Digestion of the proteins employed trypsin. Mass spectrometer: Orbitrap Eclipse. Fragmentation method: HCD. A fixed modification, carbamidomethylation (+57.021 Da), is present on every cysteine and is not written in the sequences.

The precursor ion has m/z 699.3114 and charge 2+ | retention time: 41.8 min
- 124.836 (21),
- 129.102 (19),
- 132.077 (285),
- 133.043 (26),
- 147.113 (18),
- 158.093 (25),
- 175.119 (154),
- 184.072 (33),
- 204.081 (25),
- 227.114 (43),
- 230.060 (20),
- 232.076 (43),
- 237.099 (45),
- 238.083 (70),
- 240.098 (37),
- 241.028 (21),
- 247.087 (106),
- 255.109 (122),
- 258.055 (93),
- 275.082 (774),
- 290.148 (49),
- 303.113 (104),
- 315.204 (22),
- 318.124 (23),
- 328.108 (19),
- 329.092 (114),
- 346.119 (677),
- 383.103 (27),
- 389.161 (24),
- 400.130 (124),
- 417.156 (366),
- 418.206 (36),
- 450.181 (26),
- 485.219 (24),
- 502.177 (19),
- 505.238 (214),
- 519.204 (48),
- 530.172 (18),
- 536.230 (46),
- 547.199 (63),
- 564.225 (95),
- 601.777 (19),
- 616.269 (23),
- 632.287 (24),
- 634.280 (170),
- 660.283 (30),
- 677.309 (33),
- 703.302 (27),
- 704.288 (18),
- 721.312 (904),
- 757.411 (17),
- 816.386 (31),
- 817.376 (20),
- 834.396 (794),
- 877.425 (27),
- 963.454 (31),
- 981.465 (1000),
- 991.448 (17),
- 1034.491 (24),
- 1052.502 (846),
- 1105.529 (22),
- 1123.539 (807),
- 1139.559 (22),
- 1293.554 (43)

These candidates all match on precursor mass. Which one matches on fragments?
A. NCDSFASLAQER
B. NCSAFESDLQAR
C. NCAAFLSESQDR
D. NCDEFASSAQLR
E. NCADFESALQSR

The answer is NCAAFLSESQDR, option C. Number of matched b and y ions: 3 for A, 3 for B, 15 for C, 3 for D and 5 for E.

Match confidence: 0.99
Peak annotations: 133.043 C(cam) immonium, 158.093 y1-NH3, 175.119 y1, 204.081 int. CA-CO, 232.076 int. CA, 247.087 a2, 258.055 b2-NH3, 275.082 b2, 290.148 y2, 303.113 int. CAA, 318.124 a3, 328.108 b3-H2O, 329.092 b3-NH3, 346.119 b3, 389.161 a4, 400.130 b4-NH3, 417.156 b4, 418.206 y3, 450.181 int. CAAF, 505.238 y4, 536.230 a5, 547.199 b5-NH3, 564.225 b5, 616.269 y5-H2O, 634.280 y5, 660.283 b6-NH3, 677.309 b6, 703.302 y6-H2O, 704.288 y6-NH3, 721.312 y6, 816.386 y7-H2O, 817.376 y7-NH3, 834.396 y7, 963.454 y8-H2O, 981.465 y8, 1034.491 y9-H2O, 1052.502 y9, 1105.529 y10-H2O, 1123.539 y10